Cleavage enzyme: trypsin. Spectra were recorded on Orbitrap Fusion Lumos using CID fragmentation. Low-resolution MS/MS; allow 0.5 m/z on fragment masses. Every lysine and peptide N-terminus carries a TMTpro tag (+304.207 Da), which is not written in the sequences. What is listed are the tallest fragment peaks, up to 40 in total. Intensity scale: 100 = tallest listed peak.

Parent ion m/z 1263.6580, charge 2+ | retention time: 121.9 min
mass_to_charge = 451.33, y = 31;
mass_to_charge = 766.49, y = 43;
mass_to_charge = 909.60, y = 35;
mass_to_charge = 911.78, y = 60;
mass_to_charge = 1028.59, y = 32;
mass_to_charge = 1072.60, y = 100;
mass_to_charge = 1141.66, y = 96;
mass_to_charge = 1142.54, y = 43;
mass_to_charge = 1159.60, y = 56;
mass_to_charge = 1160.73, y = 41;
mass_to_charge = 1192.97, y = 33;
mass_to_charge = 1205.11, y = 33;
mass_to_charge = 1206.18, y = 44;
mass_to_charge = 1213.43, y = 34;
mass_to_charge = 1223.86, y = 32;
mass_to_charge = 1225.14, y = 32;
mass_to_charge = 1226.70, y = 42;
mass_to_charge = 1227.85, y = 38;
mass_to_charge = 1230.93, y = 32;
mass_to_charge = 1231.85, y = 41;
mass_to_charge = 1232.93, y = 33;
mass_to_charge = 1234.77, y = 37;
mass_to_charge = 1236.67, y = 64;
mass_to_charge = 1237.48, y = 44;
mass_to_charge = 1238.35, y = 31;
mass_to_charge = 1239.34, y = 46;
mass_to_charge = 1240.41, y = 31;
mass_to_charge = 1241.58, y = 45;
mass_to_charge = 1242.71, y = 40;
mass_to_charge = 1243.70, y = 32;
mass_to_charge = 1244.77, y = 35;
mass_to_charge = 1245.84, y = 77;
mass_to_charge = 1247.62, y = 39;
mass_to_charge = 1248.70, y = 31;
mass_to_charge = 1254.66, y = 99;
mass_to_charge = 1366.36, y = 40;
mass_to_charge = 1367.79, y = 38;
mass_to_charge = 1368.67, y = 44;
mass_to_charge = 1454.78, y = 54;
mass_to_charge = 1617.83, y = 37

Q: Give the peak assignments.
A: 451.33 -> y1, 766.49 -> y3, 1028.59 -> y5, 1367.79 -> y8, 1454.78 -> y9, 1617.83 -> y10, 909.60 -> b5, 1072.60 -> b6, 1159.60 -> b7, 1141.66 -> b7-H2O, 1142.54 -> b7-H2O 13C, 1160.73 -> b7 13C

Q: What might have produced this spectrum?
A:
#1 QELSFYSIPEFDEWK - very strong

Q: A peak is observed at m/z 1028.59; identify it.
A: Peak m/z 1028.59 -> y5: the last 5 residues (FDEWK), charge 1+.